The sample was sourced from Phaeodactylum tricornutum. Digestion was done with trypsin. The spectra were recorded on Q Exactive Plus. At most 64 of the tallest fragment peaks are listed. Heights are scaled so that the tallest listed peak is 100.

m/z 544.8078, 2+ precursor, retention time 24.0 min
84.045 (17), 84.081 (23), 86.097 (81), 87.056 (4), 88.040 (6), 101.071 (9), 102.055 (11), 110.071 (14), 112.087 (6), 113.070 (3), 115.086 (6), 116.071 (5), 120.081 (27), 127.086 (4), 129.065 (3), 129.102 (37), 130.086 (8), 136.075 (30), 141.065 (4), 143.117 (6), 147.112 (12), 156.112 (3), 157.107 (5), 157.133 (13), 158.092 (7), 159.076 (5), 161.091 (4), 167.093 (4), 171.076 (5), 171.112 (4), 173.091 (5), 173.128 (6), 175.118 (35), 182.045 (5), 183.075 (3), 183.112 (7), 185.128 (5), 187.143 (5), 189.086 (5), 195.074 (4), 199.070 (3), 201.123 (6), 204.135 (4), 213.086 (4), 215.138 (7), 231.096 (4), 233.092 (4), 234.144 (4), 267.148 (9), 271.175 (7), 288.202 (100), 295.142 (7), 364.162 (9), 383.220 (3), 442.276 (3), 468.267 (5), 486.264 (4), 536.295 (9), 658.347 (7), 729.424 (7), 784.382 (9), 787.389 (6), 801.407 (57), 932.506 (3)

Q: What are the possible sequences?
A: RTVEISDLR - fairly confident, 95%

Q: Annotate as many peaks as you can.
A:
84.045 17 imm. E-H2O
84.081 23 ?
86.097 81 imm. L/I
87.056 4 ?
88.040 6 imm. D
101.071 9 ?
102.055 11 imm. E
110.071 14 ?
112.087 6 imm. R-NH3
113.070 3 ?
115.086 6 ?
116.071 5 ?
120.081 27 ?
127.086 4 ?
129.065 3 ?
129.102 37 ?
130.086 8 ?
136.075 30 ?
141.065 4 ?
143.117 6 ?
147.112 12 ?
156.112 3 ?
157.107 5 y_1-H2O
157.133 13 ?
158.092 7 y_1-NH3
159.076 5 ?
161.091 4 ?
167.093 4 ?
171.076 5 ?
171.112 4 ?
173.091 5 ?
173.128 6 int TV-CO
175.118 35 y_1
182.045 5 ?
183.075 3 ?
183.112 7 int TV-H2O
185.128 5 ?
187.143 5 ?
189.086 5 ?
195.074 4 ?
199.070 3 ?
201.123 6 int TV
204.135 4 ?
213.086 4 ?
215.138 7 ?
231.096 4 ?
233.092 4 ?
234.144 4 ?
267.148 9 ?
271.175 7 y_2-NH3
288.202 100 y_2
295.142 7 ?
364.162 9 ?
383.220 3 ?
442.276 3 ?
468.267 5 ?
486.264 4 b_4
536.295 9 prec-NH3^2+
658.347 7 ?
729.424 7 ?
784.382 9 b_7-NH3
787.389 6 ?
801.407 57 b_7
932.506 3 y_8

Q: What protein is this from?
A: AAA+ ATPase domain-containing protein (PTTT1_LOCUS54, A0A8J9WY71), residues 24 to 32.